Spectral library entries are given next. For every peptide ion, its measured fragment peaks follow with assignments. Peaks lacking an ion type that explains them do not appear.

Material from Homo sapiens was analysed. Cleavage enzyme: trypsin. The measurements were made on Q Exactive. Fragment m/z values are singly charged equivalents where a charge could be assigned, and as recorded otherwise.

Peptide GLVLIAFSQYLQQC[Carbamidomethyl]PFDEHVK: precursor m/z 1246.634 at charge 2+
(270.180,5) "b3"
(383.263,9) "b4"
(397.278,1) "int. VLIA"
(468.353,2) "a5"
(496.349,7) "b5"
(512.282,5) "y4"
(539.392,1) "a6"
(567.385,9) "b6"
(627.307,3) "y5"
(714.452,7) "b7"
(801.486,4) "b8"
(871.428,14) "y7"
(911.533,2) "b9-H2O"
(929.543,3) "b9"
(1031.457,8) "y8"
(1092.608,4) "b10"
(1159.520,3) "y9"
(1205.693,2) "b11"
(1287.579,2) "y10"
(1925.880,3) "y15"
(1996.918,4) "y16"
(2223.089,3) "y18"
(2492.264,100) "precursor"
Probability: 0.99